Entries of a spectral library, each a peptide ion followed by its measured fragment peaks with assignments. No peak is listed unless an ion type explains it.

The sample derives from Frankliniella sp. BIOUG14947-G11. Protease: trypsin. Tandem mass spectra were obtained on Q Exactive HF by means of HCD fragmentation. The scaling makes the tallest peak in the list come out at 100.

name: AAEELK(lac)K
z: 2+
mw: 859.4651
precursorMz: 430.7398
mz, Abund, label
115.087, 94.67, a2
129.102, 22.56, y1-H2O
130.086, 19.63, y1-NH3
143.082, 86.22, b2
147.113, 34.56, y1
272.123, 7.66, b3
330.130, 13.96, AEE internal
347.228, 55.42, y2
350.697, 21.44, y5-H2O^2+
401.166, 7.60, b4
443.251, 6.34, ELK(lac) internal
460.312, 43.61, y3
571.344, 19.25, y4-H2O
700.387, 32.14, y5-H2O
718.397, 100.00, y5
789.434, 30.11, y6
$$$$
How sure: probable, 90%

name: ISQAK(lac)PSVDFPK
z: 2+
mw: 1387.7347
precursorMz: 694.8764
mz, Abund, label
120.081, 6.62, imm. F
129.102, 15.15, y1-H2O
147.113, 5.33, y1
173.128, 11.80, a2
244.165, 13.61, y2
287.134, 7.21, SQA internal
383.191, 8.46, b4-NH3
391.233, 9.01, y3
399.185, 7.00, PSVD internal
400.219, 13.85, b4
487.252, 13.99, SQAK(lac) internal
506.259, 7.70, y4
546.254, 6.81, PSVDF internal
585.810, 8.65, y10-H2O^2+
692.361, 8.25, y6
789.412, 100.00, y7
989.528, 16.19, y8
1060.564, 30.32, y9
$$$$
How sure: probable, 90%